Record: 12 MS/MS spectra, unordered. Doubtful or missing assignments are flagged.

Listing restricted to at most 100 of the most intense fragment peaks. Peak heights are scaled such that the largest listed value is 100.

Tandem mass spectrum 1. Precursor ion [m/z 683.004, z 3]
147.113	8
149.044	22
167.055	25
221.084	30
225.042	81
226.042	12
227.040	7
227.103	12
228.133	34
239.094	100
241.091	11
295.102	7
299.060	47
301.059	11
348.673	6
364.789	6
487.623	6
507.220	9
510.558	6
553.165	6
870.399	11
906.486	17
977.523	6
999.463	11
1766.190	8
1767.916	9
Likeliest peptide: AYH[+57.0215]IGPPLAAESYLNMDK - doubtful
Fragment ions: b8 at 906.486; y8 at 999.463; y7 at 870.399; y4 at 507.220; y1 at 147.113; b9 at 977.523; b6++ at 348.673

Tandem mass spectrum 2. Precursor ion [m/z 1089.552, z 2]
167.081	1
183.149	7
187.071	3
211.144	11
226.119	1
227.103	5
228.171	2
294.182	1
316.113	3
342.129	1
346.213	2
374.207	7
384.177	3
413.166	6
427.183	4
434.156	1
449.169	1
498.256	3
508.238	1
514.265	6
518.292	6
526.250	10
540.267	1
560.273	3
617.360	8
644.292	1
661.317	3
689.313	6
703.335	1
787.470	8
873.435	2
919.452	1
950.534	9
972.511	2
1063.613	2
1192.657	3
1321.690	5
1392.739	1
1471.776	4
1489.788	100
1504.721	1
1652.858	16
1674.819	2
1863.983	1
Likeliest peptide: ADEPLYPAEEIYGIVGSNLK - confident
Chemical formula: C99H152N22O33
Taxon: Caenorhabditis elegans
Fragment ions: y14 at 1489.788; y15 at 1652.858; PL internal at 211.144; b5 at 526.250; y9 at 950.534; y8 at 787.470; y6 at 617.360; PL-CO internal at 183.149; PLY internal at 374.207; y5 at 518.292; b6 at 689.313; b4 at 413.166; y12 at 1321.690; EP internal at 227.103; PAEE internal at 427.183; y14-H2O at 1471.776; b3 at 316.113; y11 at 1192.657; a5 at 498.256; a6 at 661.317; b2 at 187.071; y10 at 1063.613; b5-H2O at 508.238; DEP internal at 342.129; PAEEI internal at 540.267; y13 at 1392.739

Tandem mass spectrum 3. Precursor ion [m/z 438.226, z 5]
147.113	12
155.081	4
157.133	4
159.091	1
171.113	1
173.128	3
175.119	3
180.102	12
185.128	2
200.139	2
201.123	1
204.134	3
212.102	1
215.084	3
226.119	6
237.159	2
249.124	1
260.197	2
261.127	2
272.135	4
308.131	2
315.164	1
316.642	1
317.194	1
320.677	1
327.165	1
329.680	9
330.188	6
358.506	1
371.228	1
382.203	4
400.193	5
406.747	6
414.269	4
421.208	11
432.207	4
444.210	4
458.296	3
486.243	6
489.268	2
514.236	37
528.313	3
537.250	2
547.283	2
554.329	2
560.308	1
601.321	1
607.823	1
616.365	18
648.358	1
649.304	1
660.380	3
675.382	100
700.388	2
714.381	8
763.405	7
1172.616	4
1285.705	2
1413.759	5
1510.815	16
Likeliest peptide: RDQNYPGAIAIHHPNVAE[+57.0215]K - tentative / RDQNYPGAIAIH[+57.0215]HPNVAEK - doubtful / RDQNYPGAIAIHH[+57.0215]PNVAEK - doubtful
The peaks do not settle the modification site.
Fragment ions, taking the likeliest candidate: b4 at 514.236; y14 at 1510.815; y1 at 147.113; y6 at 714.381; y8-NH3++ at 486.243; PGA internal at 226.119; b3 at 400.193; y13 at 1413.759; b2 at 272.135; y10 at 1172.616; y11 at 1285.705; y2-H2O at 315.164

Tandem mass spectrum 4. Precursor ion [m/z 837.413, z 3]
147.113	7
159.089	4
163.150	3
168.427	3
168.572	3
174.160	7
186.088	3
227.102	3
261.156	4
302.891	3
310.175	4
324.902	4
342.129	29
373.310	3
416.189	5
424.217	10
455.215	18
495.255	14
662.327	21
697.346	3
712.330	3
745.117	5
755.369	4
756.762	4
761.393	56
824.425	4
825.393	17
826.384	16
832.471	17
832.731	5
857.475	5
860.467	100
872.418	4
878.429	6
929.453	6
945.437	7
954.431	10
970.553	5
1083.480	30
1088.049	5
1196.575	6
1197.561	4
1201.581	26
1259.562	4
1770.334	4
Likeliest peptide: SRGDFVVVPEDLLEQ[+0.9840]AC[+57.0215]VANYK - confident
Chemical formula: C110H172N28O37S
Taxon: Caenorhabditis elegans
Fragment ions: b8 at 860.467; b7 at 761.393; y9 at 1083.480; PED internal at 342.129; b11 at 1201.581; b6 at 662.327; PEDL internal at 455.215; a8 at 832.471; y7 at 825.393; y4 at 495.255; y8 at 954.431; y3 at 424.217; y1 at 147.113; y10 at 1196.575; b4 at 416.189; y2 at 310.175; PE internal at 227.102; AN internal at 186.088

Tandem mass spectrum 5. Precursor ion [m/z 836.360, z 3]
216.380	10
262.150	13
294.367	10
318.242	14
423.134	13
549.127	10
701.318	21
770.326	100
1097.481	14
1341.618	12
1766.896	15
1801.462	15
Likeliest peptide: FSTM[+15.9949]PFLFC[+57.0215]DFNNVC[+57.0215]NYASR via the M+1 peak - tentative / FSTMP[+15.9949]FLFC[+57.0215]DFNNVC[+57.0215]NYASR via the M+1 peak - doubtful
The peaks do not settle the modification site.
Fragment ions, taking the likeliest candidate: y6 at 770.326; y9 at 1097.481; y2 at 262.150; FC[+57.0215]D internal at 423.134

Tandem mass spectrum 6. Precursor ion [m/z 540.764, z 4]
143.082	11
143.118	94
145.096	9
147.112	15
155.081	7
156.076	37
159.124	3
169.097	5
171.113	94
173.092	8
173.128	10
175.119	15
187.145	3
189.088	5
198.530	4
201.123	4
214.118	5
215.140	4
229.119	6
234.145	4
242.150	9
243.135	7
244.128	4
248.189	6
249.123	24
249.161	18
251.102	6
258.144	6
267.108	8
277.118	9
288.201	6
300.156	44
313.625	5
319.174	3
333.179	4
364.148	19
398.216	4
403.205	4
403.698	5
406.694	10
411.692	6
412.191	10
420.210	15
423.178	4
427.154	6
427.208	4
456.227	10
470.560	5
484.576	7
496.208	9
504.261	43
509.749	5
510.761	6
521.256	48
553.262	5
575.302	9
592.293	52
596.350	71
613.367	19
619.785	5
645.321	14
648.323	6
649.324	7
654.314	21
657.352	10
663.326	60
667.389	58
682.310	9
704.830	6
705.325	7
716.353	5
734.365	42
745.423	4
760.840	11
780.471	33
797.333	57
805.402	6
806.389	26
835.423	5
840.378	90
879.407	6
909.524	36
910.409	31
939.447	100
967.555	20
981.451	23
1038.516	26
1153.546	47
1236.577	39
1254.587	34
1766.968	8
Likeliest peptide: GRC[+57.0215]HDTLVVDTATAAATSGEK - confident
Chemical formula: C87H146N28O34S
Taxon: Caenorhabditis elegans
Fragment ions: b8 at 939.447; b7 at 840.378; y7 at 663.326; y6 at 592.293; y5 at 521.256; b10 at 1153.546; y11++ at 504.261; y8 at 734.365; b11-H2O at 1236.577; b11 at 1254.587; b9 at 1038.516; b12-H2O++ at 654.314; b6++ at 364.148; y4 at 420.210; y1 at 147.112; y7-H2O at 645.321; AA internal at 143.082; TA-CO internal at 145.096; TA internal at 173.092; TA-H2O internal at 155.081; b13-NH3++ at 705.325; y2-H2O at 258.144; b9-H2O++ at 510.761; b13-H2O++ at 704.830; b7-H2O++ at 411.692; y9 at 835.423; y12-NH3++ at 553.262; y8-H2O at 716.353; b5++ at 313.625; AAA internal at 214.118; TS internal at 189.088; ATA internal at 244.128; TL internal at 215.140; y3 at 333.179; TL-CO internal at 187.145

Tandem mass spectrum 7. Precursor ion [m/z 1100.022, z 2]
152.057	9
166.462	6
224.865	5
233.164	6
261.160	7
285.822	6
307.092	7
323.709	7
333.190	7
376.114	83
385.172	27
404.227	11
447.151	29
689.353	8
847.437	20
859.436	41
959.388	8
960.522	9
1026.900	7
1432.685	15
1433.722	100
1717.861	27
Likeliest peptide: IFEDNFPADFIAEGIDQTR via the M+1 peak - tentative / IFEDN[+0.9840]FPADFIAEGIDQTR - doubtful
The 1 Da shift has two readings: isotope or deamidation.
Fragment ions, taking the likeliest candidate: y13 at 1432.685; y3 at 404.227; y6 at 689.353; b2 at 261.160; a2 at 233.164

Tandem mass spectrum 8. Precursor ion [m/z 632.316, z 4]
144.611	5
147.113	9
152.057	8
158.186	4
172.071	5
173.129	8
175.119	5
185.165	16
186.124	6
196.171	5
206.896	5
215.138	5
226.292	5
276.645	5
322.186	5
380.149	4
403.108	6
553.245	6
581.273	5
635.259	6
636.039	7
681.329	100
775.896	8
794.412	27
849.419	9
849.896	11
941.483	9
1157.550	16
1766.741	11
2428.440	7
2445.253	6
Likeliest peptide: VLAHPEFAAGNVYTDFIPDH[+57.0215]QK - doubtful / VLAHPEFAAGNVYTDFIPD[+57.0215]HQK - doubtful
The peaks do not settle the modification site.
Fragment ions, taking the likeliest candidate: y5 at 681.329; b7 at 794.412; a2 at 185.165; y9 at 1157.550; y7 at 941.483; y1 at 147.113; LAH internal at 322.186; GN internal at 172.071

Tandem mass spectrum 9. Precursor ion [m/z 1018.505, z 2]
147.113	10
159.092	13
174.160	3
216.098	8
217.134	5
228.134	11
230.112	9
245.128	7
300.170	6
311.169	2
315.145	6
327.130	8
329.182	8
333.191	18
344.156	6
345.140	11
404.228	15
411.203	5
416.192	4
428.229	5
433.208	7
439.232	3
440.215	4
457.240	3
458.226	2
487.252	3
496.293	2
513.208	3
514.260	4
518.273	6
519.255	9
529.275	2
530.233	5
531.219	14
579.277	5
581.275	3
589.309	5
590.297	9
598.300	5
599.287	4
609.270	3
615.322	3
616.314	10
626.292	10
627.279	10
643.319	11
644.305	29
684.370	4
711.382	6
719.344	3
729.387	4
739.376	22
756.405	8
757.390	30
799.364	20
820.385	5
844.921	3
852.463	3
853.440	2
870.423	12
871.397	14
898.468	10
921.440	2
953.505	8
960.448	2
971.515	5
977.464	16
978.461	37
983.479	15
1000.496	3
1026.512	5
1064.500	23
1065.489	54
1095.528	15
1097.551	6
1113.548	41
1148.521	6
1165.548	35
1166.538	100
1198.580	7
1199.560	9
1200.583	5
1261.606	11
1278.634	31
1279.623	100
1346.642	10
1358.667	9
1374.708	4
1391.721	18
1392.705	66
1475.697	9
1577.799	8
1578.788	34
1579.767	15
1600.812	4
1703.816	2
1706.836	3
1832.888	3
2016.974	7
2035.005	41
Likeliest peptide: no confident match

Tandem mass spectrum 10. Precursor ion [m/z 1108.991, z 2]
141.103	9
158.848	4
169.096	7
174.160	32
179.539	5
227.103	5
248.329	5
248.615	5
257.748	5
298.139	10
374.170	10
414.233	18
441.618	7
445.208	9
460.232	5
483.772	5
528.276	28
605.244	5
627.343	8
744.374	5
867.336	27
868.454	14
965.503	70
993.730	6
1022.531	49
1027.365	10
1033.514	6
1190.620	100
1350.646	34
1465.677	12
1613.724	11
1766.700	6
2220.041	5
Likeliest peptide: APEFC[+57.0215]FDC[+57.0215]PAGPP[+15.9949]GAVGGP[+15.9949]GPK - leaning
Fragment ions: y14 at 1190.620; y11 at 965.503; y12 at 1022.531; y15 at 1350.646; y6 at 528.276; b7 at 867.336; y4 at 414.233; y10 at 868.454; y16 at 1465.677; b3 at 298.139; b8 at 1027.365; PEF internal at 374.170; a2 at 141.103; b4 at 445.208; y7 at 627.343; b2 at 169.096; PE internal at 227.103; b5 at 605.244

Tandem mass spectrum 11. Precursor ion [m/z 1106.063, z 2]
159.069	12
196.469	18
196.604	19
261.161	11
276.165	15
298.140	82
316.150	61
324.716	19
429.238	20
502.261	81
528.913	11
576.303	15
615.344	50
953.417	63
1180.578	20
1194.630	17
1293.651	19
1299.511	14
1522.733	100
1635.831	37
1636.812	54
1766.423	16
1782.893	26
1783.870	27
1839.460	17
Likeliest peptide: ESVIFLNN[+0.9840]LYSSLDLPETR - leaning / ESVIFLN[+0.9840]NLYSSLDLPETR - doubtful
The peaks do not settle the modification site.
Taxon: Caenorhabditis elegans
Fragment ions, taking the likeliest candidate: y13 at 1522.733; b3-H2O at 298.140; y4 at 502.261; b3 at 316.150; y5 at 615.344; y14 at 1635.831; y15 at 1782.893; b4 at 429.238; y10 at 1180.578; y11 at 1293.651; y2 at 276.165; b5 at 576.303; IF internal at 261.161

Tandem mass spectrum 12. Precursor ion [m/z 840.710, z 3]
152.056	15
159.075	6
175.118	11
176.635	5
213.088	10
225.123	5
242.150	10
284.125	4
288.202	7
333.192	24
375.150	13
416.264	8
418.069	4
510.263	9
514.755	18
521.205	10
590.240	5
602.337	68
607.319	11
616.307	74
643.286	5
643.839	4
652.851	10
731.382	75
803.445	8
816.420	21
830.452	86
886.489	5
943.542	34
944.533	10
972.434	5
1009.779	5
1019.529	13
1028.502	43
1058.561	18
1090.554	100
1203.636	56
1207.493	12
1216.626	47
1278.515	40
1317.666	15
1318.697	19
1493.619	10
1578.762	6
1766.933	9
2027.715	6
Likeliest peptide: C[+39.9949]YITSQNHGYAVDPDSLPADWK - doubtful
Fragment ions: y5 at 616.307; y9 at 1028.502; b11 at 1278.515; y2 at 333.192; y7 at 816.420; y9++ at 514.755; b4 at 521.205; PAD internal at 284.125

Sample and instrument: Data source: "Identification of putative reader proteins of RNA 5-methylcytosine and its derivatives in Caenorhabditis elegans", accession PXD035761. The sample was obtained from Caenorhabditis elegans. RNA pulldown study to find proteins that read 5-methylcytosine (m5C) and its oxidised derivatives (hm5C, hm5Cm, f5C) in C. elegans. Biotinylated RNA baits carrying modified cytosines in single-strand, double-strand and loop contexts were incubated with whole-worm lysates from gravid adults, with beads-only and unmodified-C baits as controls, in biological triplicate. Whole-worm lysate pulldown with biotinylated modified RNA baits; TCEP reduction, iodoacetamide alkylation, Lys-C/trypsin digestion, C18 desalting; nano RP-LC (50 cm EASY-Spray C18, 4 h gradient) on Q Exactive, DDA top-15 HCD; MaxQuant, iBAQ. Protein cleavage by trypsin. What were the spectra measured on? Q Exactive. The software merged each recognised isotope cluster into one peak at charge 1.